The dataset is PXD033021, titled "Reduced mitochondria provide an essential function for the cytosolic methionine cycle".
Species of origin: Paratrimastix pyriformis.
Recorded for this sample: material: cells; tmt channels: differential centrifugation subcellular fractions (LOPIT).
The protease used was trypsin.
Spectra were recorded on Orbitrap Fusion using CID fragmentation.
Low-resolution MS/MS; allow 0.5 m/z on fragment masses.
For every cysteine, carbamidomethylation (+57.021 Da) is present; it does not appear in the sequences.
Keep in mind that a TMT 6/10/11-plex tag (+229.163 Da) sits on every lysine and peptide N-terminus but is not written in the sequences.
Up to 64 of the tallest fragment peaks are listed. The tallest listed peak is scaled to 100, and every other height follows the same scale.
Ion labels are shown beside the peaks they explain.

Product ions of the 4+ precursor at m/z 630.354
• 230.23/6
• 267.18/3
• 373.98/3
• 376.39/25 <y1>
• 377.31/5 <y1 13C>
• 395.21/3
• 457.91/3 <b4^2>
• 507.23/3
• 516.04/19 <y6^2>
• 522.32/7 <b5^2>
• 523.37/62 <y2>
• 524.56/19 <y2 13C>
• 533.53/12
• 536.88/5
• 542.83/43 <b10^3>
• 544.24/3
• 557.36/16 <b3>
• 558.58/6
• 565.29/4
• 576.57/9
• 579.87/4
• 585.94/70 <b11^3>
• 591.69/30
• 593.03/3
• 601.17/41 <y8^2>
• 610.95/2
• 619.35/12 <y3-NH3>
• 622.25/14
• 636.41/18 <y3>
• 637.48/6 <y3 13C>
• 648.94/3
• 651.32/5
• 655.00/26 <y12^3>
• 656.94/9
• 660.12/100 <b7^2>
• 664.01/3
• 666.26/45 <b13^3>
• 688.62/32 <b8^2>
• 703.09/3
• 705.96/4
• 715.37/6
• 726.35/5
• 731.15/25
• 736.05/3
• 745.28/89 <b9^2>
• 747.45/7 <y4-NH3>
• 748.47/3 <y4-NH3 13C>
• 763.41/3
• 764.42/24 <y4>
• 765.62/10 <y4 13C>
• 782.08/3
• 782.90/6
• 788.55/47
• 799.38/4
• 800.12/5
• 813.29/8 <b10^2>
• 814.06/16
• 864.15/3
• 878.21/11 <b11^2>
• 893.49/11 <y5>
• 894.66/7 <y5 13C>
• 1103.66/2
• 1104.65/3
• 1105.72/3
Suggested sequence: LVDKECDGIHEQLFK (high)
Modified residues: only the fixed ones
Chemical formula: C104[13C]12H187N24[15N]3O32S
Calculated mass: 2517.3870 Da
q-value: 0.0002
Protein: Actin-related protein 2 (PAPYR_10373, A0ABQ8U604)
Taxon: Paratrimastix pyriformis
Precursor neutral mass: 2517.387 Da